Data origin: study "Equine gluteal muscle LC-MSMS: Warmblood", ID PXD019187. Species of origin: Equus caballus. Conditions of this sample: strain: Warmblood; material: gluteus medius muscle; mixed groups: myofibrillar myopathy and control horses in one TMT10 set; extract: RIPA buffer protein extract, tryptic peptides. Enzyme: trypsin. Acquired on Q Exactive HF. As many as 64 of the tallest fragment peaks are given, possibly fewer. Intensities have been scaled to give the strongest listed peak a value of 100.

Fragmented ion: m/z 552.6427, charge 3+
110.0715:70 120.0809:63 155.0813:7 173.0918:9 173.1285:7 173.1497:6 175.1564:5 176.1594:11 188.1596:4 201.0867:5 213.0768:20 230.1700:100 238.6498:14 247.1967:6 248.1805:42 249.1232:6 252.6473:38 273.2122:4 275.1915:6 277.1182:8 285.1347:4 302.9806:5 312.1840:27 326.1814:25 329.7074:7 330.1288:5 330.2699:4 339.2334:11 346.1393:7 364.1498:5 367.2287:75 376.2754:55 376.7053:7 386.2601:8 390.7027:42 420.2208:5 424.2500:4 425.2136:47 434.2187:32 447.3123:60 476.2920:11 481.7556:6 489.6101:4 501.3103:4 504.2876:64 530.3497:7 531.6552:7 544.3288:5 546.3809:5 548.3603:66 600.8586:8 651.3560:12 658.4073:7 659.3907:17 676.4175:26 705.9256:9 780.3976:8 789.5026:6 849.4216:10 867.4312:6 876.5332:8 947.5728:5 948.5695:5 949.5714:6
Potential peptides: {"(tmt)-HHFESLQTAK(tmt)": "very strong"}
PTMs: a TMT 6/10/11-plex tag on the N-terminus and a TMT 6/10/11-plex tag on K10
Elemental formula: C69[13C]8H120N18[15N]2O20
Monoisotopic mass: 1654.9197 Da
Intensity explained: 78%
Backbone bonds with an ion: 9 of 9
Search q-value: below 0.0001
Source protein: Myc box-dependent-interacting protein 1 (BIN1, A0A3Q2KPL5)
Location: 155-164
Measured neutral mass: 1654.906 Da
Interpreted peaks: y1 +K(tmt) 376.2754 | y2 +A 447.3123 | y3 +T 548.3603 | y4 +Q 676.4175 | y5 +L 789.5026 | y6 +S 876.5332 | b1 +(tmt)-H 367.2287 | b2 +H 504.2876 | b2^2+ 252.6473 | b3 +F 651.3560 | b3^2+ 326.1814 | b4 +E 780.3976 | b4^2+ 390.7027 | b5 +S 867.4312 | b5^2+ 434.2187 | y3-H2O 530.3497 | y4-H2O 658.4073 | y4-NH3 659.3907 | y4-H2O^2+ 329.7074 | b5-H2O 849.4216 | b5-H2O^2+ 425.2136 | b6-H2O^2+ 481.7556 | a1 339.2334 | a2 476.2920 | internal TA-H2O 155.0813 | internal TA 173.0918 | internal FE-CO 249.1232 | internal FE 277.1182 | internal HF 285.1347 | internal FES-H2O 346.1393 | internal FES 364.1498 | H immonium 110.0715 | F immonium 120.0809 | cleaved tag 230.1700